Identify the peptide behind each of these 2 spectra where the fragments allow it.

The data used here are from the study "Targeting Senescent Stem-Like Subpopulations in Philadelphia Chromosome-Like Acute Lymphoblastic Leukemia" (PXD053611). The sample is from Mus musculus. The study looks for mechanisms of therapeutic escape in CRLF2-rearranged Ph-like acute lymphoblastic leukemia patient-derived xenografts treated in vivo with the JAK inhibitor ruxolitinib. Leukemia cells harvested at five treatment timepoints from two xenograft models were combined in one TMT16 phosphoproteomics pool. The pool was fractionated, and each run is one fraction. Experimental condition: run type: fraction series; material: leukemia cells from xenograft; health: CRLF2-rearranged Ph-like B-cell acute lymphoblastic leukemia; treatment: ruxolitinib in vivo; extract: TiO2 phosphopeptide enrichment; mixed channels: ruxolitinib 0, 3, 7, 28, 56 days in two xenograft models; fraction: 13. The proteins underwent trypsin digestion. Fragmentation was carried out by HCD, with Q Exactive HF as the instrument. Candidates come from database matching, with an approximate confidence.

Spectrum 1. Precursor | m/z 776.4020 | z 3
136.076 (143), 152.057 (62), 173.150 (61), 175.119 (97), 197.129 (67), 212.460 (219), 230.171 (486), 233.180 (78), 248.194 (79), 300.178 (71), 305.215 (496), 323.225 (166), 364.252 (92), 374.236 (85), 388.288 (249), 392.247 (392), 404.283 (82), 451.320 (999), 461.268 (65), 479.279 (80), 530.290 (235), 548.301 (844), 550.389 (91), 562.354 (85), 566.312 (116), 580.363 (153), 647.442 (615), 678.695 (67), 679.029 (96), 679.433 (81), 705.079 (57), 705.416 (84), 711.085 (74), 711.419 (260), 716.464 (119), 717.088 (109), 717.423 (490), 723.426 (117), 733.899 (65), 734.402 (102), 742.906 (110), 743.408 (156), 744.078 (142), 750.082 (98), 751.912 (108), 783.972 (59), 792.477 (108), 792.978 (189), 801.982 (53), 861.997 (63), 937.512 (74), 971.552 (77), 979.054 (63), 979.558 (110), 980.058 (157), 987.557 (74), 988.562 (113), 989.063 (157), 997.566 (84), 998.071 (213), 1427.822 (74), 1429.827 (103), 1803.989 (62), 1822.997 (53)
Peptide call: [TMTpro]-SSS[Phospho]PVTELTARS[Phospho]PVK[TMTpro]
Estimated probability: 75%
Could also be: [TMTpro]-SSS[Phospho]PVT[Phospho]ELTARSPVK[TMTpro] 10%; [TMTpro]-SSSPVT[Phospho]ELTARS[Phospho]PVK[TMTpro] 5%
The site of the modification is ambiguous.
Protein match: Serine/arginine repetitive matrix protein 2 (Srrm2, Q8BTI8)
Annotation (first sequence): y(1) = 451.32, b(3)-H3PO4 = 548.30, y(3) = 647.44, intact tag = 305.22, b(1) = 392.25, y(12)-H3PO4^2 iso1 = 792.98, y(10)^2 = 743.41, y(4)-H3PO4 = 716.46, y(12)-H3PO4^2 = 792.48, y(10)-H2O^2 = 734.40, a(1) = 364.25, y(2) = 550.39, b(2) = 479.28, b(2)-H2O = 461.27

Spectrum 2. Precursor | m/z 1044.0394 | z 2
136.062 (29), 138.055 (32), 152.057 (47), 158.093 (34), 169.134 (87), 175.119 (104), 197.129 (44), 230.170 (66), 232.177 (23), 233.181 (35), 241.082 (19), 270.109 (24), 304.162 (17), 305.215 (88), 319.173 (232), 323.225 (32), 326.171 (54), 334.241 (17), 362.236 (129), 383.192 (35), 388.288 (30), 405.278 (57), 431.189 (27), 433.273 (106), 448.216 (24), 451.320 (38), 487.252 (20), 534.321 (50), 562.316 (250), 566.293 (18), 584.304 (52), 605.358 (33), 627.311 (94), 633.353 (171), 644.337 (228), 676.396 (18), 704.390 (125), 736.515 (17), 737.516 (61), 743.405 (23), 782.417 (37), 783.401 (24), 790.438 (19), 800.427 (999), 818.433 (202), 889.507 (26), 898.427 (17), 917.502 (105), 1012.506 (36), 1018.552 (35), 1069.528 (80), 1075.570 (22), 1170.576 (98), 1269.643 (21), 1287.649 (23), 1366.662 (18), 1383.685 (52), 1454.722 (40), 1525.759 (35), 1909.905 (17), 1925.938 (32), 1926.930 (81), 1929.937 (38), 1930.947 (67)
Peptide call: [TMTpro]-GAEAANVTGPDGVPVEGSR
Estimated probability: 99%
Could also be: none close
Chemical formula: C81[13C]7H144N24[15N]2O32
Precursor mass error: +1.3 ppm
Matched intensity: 84%
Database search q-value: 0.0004
Stretches of unproven order: P10-D11, P14-V15, G17-S18
Annotation: y(8) = 800.43, b(3) = 562.32, y(3) = 319.17, y(6) = 644.34, b(6) = 818.43, b(4) = 633.35, b(1) = 362.24, b(5) = 704.39, b(2) = 433.27, b(7) = 917.50, y(1) = 175.12, y(12) = 1170.58, y(6)-NH3 = 627.31, intact tag = 305.22, internal-VP-CO = 169.13, y(11) = 1069.53, a(2) = 405.28, internal-PVE = 326.17, y(14) = 1383.69, a(3) = 534.32, internal-VP = 197.13, y(15) = 1454.72, y(8)-H2O = 782.42, y(10) = 1012.51, y(16) = 1525.76, b(8) = 1018.55, internal-PVEG = 383.19, y(1)-NH3 = 158.09, a(4) = 605.36, y(4)-NH3 = 431.19, a(7) = 889.51, y(4) = 448.22, internal-GPD = 270.11, y(8)-NH3 = 783.40, y(7) = 743.41, b(11) = 1287.65, b(9) = 1075.57, y(13) = 1269.64, a(6) = 790.44, a(5) = 676.40, y(14)-NH3 = 1366.66, a(1) = 334.24, y(9)-NH3 = 898.43